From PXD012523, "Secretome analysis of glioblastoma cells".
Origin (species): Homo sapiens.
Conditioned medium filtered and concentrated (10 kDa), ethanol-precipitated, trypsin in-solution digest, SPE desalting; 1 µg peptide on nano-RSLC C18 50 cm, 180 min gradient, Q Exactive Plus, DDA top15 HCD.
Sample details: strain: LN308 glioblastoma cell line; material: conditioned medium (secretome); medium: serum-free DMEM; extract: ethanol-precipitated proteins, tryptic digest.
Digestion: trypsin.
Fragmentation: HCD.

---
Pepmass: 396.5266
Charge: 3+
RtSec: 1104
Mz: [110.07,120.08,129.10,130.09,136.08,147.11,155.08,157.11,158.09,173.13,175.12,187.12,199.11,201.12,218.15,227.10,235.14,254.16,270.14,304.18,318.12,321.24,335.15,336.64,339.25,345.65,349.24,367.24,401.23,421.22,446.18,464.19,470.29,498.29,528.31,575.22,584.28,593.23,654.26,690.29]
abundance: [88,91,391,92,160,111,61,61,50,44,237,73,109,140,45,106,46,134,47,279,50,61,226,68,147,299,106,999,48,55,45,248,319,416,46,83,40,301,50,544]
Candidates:
* RPLMPEEC(+57.02)R	99%
Modifications: carbamidomethylation on C8; Formula: C48H82N16O15S2; Calculated monoisotopic mass: 1186.5587 Da; Precursor error: -0.6 ppm; Matched intensity: 70%; Bond coverage: 7 of 8; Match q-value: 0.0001; Taxon: Homo sapiens; Neutral mass: 1186.558 Da
What each peak is: 157.11 is y1-H2O, 158.09 is y1-NH3, 175.12 is y1, 199.11 is internal PE-CO, 227.10 is internal PE, 254.16 is b2, 318.12 is y2-NH3, 335.15 is y2, 336.64 is y5-H2O²⁺, 339.25 is a3, 345.65 is y5²⁺, 349.24 is b3-H2O, 367.24 is b3, 446.18 is y3-H2O, 464.19 is y3, 470.29 is a4, 498.29 is b4, 575.22 is y4-H2O, 593.23 is y4, 690.29 is y5